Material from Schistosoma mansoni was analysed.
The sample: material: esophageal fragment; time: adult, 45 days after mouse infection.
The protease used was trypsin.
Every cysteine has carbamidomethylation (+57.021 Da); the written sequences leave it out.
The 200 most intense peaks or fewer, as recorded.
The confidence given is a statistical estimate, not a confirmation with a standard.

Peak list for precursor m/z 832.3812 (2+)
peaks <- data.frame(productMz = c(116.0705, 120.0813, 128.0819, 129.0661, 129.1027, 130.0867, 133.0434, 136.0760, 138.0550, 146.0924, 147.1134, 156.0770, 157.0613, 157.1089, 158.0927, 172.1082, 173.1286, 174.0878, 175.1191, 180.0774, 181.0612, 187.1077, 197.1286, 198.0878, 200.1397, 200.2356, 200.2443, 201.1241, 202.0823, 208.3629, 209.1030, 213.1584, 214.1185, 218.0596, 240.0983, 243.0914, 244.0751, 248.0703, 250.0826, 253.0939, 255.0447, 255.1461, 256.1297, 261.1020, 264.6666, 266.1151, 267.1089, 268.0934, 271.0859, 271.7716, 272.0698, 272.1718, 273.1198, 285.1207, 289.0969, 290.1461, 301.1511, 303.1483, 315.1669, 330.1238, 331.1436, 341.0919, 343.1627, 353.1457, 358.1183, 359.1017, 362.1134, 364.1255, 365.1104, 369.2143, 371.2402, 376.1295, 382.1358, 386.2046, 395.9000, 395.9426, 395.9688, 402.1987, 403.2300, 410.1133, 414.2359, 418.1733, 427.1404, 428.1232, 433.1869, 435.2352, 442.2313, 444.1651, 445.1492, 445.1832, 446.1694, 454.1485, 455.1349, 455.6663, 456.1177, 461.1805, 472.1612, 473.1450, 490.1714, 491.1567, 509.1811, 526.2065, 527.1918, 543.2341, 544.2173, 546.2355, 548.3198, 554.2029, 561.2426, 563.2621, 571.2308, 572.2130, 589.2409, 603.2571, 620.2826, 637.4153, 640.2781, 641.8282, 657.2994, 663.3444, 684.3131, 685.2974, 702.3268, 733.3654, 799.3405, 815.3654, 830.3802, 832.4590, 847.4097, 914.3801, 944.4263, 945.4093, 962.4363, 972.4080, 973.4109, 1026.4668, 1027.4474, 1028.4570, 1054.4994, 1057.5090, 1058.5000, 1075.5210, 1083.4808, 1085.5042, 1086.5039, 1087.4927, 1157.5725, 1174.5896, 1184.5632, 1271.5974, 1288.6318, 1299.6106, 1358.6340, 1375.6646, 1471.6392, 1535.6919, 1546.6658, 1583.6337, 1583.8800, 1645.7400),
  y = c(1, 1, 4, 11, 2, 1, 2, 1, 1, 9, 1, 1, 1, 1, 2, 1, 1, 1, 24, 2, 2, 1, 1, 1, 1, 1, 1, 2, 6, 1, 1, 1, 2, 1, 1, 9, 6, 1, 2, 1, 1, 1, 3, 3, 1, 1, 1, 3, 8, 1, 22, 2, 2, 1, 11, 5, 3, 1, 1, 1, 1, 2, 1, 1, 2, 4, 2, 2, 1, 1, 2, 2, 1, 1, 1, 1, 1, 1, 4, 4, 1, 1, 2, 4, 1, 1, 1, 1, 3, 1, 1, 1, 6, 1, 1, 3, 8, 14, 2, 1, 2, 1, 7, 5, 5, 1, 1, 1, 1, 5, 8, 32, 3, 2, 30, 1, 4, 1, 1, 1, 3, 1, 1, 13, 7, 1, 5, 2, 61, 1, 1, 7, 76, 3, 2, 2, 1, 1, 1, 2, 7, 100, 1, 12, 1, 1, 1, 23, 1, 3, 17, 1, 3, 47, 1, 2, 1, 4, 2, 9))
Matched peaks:
ion	m/z
y1 +R	175.1191
y2 +D	290.1461
y3 +I	403.2300
y4 +C	563.2621
y5 +G	620.2826
y6 +L	733.3654
y7 +N	847.4097
y8 +D	962.4363
y9 +I	1075.5210
y10 +V	1174.5896
y11 +N	1288.6318
y12 +S	1375.6646
y13 +C	1535.6919
b2 +QC	289.0969
b3 +S	376.1295
b4 +N	490.1714
b5 +V	589.2409
b6 +I	702.3268
y1-H2O	157.1089
y1-NH3	158.0927
y2-NH3	273.1198
y3-NH3	386.2046
y4-NH3	546.2355
y5-NH3	603.2571
y7-NH3	830.3802
y8-H2O	944.4263
y8-NH3	945.4093
y9-H2O	1057.5090
y9-NH3	1058.5000
y10-NH3	1157.5725
y11-NH3	1271.5974
y12-NH3	1358.6340
b2-H2O	271.0859
b2-NH3	272.0698
b3-H2O	358.1183
b3-NH3	359.1017
b4-H2O	472.1612
b4-NH3	473.1450
b5-H2O	571.2308
b5-NH3	572.2130
b6-H2O	684.3131
b6-NH3	685.2974
b7-H2O	799.3405
b9-H2O	1026.4668
b9-NH3	1027.4474
b10-H2O	1083.4808
b13-H2O	1471.6392
a2	261.1020
a5	561.2426
int. SN-CO	174.0878
int. SN	202.0823
int. VI	213.1584
int. NV	214.1185
int. GC	218.0596
int. CS	248.0703
int. SNV	301.1511
int. LGC	331.1436
int. IDN	343.1627
int. CSN	362.1134
int. SNVI	414.2359
int. NVID	442.2313
int. NLGC	445.1832
int. GCID	446.1694
int. CSNV	461.1805
Imm-C(cam)	133.0434
b9-NH3 13C	1028.4570
Sequences that fit:
* QCSNVIDNLGCIDR, 0.99
Mods: only the fixed ones; Bonds covered: 13 of 13; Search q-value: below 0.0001; Protein: Protein sleepless (G4LZC5); Residues: 85-98; Species: Schistosoma mansoni; Neutral mass: 1662.748 Da; Order taken from the database: none
Probable co-eluting peptide: SSNIVIVHAEDSTSNYNDIYPR, 3+, precursor 832.07. Ions: y2 272.1718, b4 402.1987, y3 435.2352, y4 548.3198, y5 663.3444, y8 1054.4994